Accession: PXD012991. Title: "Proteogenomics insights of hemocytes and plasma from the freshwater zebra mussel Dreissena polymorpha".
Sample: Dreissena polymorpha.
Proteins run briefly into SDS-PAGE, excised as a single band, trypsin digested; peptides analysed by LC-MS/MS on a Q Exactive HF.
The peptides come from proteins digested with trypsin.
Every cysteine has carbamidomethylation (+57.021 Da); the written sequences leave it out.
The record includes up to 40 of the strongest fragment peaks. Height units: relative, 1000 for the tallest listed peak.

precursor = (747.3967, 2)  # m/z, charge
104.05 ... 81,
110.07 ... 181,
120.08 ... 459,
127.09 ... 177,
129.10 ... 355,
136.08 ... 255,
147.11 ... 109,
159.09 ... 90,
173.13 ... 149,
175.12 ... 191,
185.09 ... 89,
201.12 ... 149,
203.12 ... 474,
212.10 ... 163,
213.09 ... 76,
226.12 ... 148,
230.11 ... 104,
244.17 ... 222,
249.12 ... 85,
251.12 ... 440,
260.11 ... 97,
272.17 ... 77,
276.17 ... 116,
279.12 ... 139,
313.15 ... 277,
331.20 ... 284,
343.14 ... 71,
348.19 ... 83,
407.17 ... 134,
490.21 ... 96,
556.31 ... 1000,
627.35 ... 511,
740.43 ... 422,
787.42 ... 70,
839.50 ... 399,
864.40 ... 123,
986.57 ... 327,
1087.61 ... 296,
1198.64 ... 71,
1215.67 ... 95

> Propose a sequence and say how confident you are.
FMQTFVLAPQSPK
ID confidence: almost certain

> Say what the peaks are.
147.11 y(1), 244.17 y(2), 331.20 y(3), 556.31 y(5), 627.35 y(6), 740.43 y(7), 839.50 y(8), 986.57 y(9), 1087.61 y(10), 1215.67 y(11), 279.12 b(2), 407.17 b(3), 129.10 y(1)-H2O, 1198.64 y(11)-NH3, 490.21 b(4)-H2O, 251.12 a(2), 185.09 internal SP, 212.10 internal QT-H2O, 226.12 internal PQ, 230.11 internal QT, 249.12 internal TF, 260.11 internal MQ, 313.15 internal PQS, 348.19 internal TFV, 104.05 imm. M, 120.08 imm. F

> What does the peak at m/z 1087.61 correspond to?
Peak m/z 1087.61 -> y(10): the last 10 residues (TFVLAPQSPK), charge 1+.

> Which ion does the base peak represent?
That peak, m/z 556.31, is y(5): the last 5 residues (PQSPK), charge 1+.

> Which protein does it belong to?
Ras GTPase-activating protein-binding protein 2 (DPMN_027039, A0A9D4LUI1), residues 108 to 120; the same sequence is also encoded elsewhere (other genes: 1).